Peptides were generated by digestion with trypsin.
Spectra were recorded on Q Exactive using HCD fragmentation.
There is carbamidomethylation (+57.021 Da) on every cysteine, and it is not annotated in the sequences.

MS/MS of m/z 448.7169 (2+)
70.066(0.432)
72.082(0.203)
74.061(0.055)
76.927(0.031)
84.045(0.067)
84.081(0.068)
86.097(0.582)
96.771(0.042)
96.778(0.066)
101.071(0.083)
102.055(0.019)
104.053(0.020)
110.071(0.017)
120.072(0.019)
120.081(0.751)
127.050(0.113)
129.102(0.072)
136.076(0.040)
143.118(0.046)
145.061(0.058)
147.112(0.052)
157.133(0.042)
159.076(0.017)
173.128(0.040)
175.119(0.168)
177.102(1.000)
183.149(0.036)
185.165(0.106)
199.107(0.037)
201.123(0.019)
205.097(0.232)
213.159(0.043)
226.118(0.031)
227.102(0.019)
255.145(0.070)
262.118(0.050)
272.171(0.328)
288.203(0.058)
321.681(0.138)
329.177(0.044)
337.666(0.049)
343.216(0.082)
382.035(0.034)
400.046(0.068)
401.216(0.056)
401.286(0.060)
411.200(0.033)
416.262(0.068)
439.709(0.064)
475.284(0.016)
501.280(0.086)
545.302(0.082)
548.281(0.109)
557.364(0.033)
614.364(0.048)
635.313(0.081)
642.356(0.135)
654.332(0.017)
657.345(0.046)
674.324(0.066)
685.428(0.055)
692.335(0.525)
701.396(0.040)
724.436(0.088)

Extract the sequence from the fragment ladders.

Neutral mass 895.419 Da (precursor m/z 448.7169, 2+).

y ions in order from the C-terminus, measured from water plus a proton (19.018):
y1 175.119: +156.101 = R
y2 272.171: +97.052 = P
y3 401.216: +129.045 = E
y4 548.281: +147.065 = F
y5 635.313: +87.032 = S
y6 692.335: +57.022 = G
The whole peptide (MH+) lies 204.09 above the last y ion, matching perhaps F + G (order unknown)

For the b series, read from the N-terminus and start from a proton (1.007):
b2 205.097: +204.090 = perhaps F + G (order unknown)
b3 262.118: +57.021 = G

Putting the steps together: [gap 204.090]GSFEPR. This is not a full sequence.

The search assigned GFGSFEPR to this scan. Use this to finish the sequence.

204.090: GF, 204.090 by calculation
Total: 895.419 Da calculated, 895.419 Da from the precursor.

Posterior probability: 99%
Labelled peaks:
- 70.07: P immonium
- 84.05: E-H2O immonium
- 102.06: E immonium
- 120.08: F immonium
- 127.05: int. GS-H2O
- 145.06: int. GS
- 175.12: y_1
- 177.10: a_2
- 199.11: int. EP-CO
- 205.10: b_2
- 227.10: int. EP
- 255.15: y_2-NH3
- 262.12: b_3
- 272.17: y_2
- 337.67: y_6-H2O^2+
- 401.22: y_3
- 411.20: y_7-H2O^2+
- 439.71: prec-H2O^2+
- 548.28: y_4
- 635.31: y_5
- 674.32: y_6-H2O
- 692.34: y_6